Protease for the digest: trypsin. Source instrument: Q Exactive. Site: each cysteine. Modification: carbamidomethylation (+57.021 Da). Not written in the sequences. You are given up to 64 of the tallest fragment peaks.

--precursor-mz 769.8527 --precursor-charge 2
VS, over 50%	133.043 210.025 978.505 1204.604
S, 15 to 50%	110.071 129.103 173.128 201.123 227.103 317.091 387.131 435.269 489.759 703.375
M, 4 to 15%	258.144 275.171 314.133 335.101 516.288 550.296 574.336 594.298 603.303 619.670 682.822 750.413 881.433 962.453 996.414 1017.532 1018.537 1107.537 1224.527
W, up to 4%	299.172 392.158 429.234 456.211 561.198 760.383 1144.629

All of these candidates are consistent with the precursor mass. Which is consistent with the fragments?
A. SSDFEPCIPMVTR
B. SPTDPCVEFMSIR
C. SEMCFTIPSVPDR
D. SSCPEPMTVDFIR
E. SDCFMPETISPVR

D. The number of matched b and y ions is 1 for A, 0 for B, 1 for C, 10 for D and 0 for E.

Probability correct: 99%
Fragment annotation:
- 133.04: imm(C(cam))
- 173.13: internal-TV-CO
- 201.12: internal-TV
- 227.10: internal-PE
- 317.09: b3-H2O
- 335.10: b3
- 387.13: internal-CPE
- 435.27: y3
- 489.76: y8²⁺
- 550.30: y4
- 561.20: b5
- 594.30: y10-NH3²⁺
- 682.82: y11²⁺
- 750.41: y6
- 978.51: y8
- 1107.54: y9
- 1204.60: y10